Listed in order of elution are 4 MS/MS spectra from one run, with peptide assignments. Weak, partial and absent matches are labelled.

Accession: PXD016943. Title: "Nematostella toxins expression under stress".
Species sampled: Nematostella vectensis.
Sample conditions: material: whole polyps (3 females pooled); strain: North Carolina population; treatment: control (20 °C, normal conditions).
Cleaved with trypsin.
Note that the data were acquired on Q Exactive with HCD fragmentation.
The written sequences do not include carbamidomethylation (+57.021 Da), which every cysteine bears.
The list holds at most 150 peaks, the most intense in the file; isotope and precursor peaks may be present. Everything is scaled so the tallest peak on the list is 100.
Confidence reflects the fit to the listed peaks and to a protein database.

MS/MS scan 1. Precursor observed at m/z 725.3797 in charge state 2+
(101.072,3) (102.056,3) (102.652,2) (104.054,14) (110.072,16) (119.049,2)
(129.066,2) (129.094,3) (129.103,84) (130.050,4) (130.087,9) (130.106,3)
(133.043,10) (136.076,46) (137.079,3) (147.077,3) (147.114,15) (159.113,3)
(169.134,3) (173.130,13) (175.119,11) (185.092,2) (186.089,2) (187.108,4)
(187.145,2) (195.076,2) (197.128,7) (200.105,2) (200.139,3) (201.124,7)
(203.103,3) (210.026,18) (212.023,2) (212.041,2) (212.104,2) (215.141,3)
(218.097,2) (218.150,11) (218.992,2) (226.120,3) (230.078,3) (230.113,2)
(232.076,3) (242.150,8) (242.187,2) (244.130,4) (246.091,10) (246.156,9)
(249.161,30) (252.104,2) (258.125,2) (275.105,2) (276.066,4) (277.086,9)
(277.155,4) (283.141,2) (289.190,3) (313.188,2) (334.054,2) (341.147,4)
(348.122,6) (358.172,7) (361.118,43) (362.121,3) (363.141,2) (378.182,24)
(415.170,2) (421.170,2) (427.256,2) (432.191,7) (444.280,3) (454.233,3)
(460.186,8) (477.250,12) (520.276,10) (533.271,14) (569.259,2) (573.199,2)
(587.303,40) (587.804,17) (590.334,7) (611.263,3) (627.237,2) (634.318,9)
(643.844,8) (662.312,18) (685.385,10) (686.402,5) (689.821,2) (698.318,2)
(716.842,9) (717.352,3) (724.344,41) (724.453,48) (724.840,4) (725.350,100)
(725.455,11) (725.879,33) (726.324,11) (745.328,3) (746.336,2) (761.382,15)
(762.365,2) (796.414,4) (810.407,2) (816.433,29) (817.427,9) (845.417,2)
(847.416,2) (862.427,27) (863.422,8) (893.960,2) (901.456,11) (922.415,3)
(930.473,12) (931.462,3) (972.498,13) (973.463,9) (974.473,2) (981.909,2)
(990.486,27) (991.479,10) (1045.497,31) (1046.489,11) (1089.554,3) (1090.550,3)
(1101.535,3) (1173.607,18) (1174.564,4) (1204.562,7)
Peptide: unknown
Several fragments fit a peptide of similar m/z: MNDVQTVEGTEAR (2+), giving y1 (175.119) | b2 (246.091) | y2 (246.156) | b3 (361.118) | b4 (460.186) | y5 (533.271) | y6 (662.312) | y7 (761.382) | y8 (862.427) | y9 (990.486) | y10 (1089.554)

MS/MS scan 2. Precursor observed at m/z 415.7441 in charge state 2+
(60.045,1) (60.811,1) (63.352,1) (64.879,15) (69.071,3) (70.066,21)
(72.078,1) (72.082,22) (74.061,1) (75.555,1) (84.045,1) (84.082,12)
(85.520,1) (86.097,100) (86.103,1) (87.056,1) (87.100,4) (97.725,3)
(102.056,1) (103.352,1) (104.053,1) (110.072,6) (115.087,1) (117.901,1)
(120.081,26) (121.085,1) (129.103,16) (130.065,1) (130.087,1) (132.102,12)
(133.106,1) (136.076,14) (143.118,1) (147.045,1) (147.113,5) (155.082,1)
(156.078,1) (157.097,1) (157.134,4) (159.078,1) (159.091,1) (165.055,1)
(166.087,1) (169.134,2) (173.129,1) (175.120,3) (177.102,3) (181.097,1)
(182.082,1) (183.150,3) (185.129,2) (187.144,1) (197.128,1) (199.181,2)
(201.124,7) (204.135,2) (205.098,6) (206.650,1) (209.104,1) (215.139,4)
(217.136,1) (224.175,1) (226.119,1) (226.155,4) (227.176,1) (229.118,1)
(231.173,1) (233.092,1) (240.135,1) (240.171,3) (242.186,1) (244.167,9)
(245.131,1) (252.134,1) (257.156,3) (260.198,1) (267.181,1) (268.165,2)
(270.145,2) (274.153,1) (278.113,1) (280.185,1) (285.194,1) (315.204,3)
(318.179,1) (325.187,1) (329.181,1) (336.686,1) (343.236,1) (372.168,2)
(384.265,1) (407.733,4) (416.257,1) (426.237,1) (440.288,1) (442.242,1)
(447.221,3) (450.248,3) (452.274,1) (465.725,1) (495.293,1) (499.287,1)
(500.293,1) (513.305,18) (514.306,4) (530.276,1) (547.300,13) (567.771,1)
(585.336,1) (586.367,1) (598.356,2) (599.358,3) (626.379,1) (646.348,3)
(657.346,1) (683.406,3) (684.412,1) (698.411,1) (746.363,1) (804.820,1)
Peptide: FGIPTAPK
Certainty: 95%
Precursor mass error: +4.6 ppm
Labelled peaks: y1 +K (147.113) | y2 +P (244.167) | y3 +A (315.204) | y5 +PT (513.305) | y5^2 (257.156) | y7 +GI (683.406) | b2 +FG (205.098) | b3 +I (318.179) | y1-H2O (129.103) | y1-NH3 (130.087) | y2-H2O (226.155) | y5-H2O (495.293) | a2 (177.102) | internal-PTA-H2O (252.134) | internal-GIP (268.165) | internal-PTA (270.145) | immonium P (70.066) | immonium T (74.061) | immonium K-NH3 (84.082) | immonium L/I (86.097) | immonium F (120.081) | immonium L/I 13C (87.100) | immonium F 13C (121.085) | y5 13C (514.306) | y7 13C (684.412)

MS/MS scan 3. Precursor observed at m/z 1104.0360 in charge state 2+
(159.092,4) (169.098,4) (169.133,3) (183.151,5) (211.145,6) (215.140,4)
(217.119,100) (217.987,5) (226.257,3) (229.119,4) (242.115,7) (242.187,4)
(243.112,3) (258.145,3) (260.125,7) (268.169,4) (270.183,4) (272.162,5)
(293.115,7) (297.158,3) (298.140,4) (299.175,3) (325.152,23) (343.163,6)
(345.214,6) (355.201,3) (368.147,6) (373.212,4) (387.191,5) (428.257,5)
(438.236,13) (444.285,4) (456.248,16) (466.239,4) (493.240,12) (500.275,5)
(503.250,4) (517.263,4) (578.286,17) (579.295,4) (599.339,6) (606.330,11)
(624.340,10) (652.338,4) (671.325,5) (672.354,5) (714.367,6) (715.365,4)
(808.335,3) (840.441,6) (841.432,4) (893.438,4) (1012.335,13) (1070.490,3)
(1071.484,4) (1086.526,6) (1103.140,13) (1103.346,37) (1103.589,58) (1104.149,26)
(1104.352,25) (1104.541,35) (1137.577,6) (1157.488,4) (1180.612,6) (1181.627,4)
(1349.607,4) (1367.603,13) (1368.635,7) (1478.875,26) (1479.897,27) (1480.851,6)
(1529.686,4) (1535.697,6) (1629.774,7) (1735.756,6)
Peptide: GLQGLQNDDEPEAPAPSGTIPT
Certainty: 60%
Labelled peaks: y2 +PT (217.119) | y7 (672.354) | y9 +PA (840.441) | y12 +PEA (1137.577) | b3 +GLQ (299.175) | b10 (1070.490) | b13 +PEA (1367.603) | b15 +PA (1535.697) | b13-H2O (1349.607) | internal-PSG (242.115) | internal-GTI (272.162) | internal-PEA (298.140) | internal-PSGT (343.163) | internal-PSGTI (456.248) | b10 13C (1071.484)

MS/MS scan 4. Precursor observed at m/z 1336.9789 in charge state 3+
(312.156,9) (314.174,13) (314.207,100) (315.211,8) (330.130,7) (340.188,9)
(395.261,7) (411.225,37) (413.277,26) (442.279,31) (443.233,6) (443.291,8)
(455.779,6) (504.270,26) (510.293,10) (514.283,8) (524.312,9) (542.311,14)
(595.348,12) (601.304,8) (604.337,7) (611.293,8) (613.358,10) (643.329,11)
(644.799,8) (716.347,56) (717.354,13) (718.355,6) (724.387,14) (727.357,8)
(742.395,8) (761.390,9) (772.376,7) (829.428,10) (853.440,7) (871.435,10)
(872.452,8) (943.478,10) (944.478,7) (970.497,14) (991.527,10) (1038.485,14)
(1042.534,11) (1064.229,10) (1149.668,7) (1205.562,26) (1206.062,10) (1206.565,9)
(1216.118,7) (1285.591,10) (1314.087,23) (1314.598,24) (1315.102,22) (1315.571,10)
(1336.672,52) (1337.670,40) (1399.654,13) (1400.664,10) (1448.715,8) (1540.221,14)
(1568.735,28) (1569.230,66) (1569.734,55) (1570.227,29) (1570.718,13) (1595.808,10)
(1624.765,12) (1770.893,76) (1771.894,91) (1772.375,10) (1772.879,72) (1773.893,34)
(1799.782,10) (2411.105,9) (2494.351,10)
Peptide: no peptide assigned